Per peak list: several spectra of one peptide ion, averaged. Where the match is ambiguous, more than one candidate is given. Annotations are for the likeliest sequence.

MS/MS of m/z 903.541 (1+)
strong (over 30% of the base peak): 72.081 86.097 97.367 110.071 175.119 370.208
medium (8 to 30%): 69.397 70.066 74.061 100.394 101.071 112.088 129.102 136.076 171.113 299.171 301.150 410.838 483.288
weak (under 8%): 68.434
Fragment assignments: 175.119 [y1] | 171.113 [b2] | 299.171 [b3] | 370.208 [b4] | 483.288 [b5] | 72.081 [imm(V)] | 86.097 [imm(L/I)] | 101.071 [imm(Q)] | 112.088 [imm(R-17)]
Top candidate: GIQALFVR [confident, 99%]
Modifications: none
Elemental formula: C42H70N12O10
Theoretical neutral mass: 902.5338 Da
Backbone bonds with an ion: 5 of 7
Protein match: Glucose-6-phosphate 1-dehydrogenase (zwf, P0AC53)
Protein positions: 431-438
Organism: Escherichia coli
Residues whose order the peaks leave open: G1-I2, F6-V7

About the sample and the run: The sample was obtained from Escherichia coli. The spectra were recorded with HCD fragmentation.